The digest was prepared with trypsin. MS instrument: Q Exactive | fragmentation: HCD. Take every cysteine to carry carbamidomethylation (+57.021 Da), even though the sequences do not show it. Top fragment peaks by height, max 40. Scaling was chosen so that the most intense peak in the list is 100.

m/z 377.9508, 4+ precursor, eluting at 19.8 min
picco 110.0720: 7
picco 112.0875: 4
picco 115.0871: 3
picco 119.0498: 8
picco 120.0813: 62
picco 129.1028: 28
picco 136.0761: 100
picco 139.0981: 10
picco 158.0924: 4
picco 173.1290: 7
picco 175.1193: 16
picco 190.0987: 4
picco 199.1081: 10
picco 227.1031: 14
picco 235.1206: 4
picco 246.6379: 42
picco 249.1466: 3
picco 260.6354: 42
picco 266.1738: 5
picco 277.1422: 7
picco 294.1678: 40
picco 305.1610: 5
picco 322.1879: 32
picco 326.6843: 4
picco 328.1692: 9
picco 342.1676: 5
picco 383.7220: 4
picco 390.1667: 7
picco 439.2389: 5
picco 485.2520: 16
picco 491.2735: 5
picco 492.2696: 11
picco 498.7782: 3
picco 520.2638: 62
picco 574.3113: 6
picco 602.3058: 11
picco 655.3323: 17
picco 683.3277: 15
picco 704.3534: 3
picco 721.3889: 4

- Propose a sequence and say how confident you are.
  1. FKGYRPQFYFR (very high, 99%)

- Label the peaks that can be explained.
  112.09,immonium R-NH3
120.08,immonium F
136.08,immonium Y
158.09,y(1)-NH3
175.12,y(1)
305.16,y(2)-NH3
322.19,y(2)
326.68,b(5)++
439.24,b(7)++
485.25,y(3)

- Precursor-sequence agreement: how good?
  theoretical_mz=377.9504; error=+1.1 ppm.

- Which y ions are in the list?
  y1, y2 and y3.

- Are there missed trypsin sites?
  1, located after K2.